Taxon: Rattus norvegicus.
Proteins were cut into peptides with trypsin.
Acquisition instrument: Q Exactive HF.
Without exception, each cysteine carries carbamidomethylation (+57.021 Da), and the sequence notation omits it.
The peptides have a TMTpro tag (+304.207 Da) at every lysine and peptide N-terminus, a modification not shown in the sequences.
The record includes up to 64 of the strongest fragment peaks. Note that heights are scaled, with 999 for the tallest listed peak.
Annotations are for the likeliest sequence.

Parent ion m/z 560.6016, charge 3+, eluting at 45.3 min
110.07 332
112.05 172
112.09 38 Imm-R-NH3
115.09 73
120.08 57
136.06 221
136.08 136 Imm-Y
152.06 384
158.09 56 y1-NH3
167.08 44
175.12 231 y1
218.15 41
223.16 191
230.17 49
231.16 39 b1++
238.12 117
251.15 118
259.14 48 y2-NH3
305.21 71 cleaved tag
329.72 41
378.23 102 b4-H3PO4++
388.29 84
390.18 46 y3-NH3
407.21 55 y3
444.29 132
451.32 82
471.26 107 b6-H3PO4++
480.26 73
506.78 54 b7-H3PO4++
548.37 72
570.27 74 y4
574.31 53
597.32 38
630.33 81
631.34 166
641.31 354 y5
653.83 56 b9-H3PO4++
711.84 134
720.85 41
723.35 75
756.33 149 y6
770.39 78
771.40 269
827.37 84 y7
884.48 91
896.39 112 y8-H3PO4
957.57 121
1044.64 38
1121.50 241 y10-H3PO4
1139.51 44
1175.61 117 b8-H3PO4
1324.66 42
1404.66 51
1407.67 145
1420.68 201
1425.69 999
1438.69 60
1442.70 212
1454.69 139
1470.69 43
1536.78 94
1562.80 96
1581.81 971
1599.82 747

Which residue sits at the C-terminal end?
R, that is, arginine.

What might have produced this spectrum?
RPQS[Phospho]ADAYMTR (99%)

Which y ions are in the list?
y1, y3, y4, y5, y6 and y7.

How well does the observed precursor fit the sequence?
The error is +0.4 ppm relative to the theoretical m/z of 560.6014.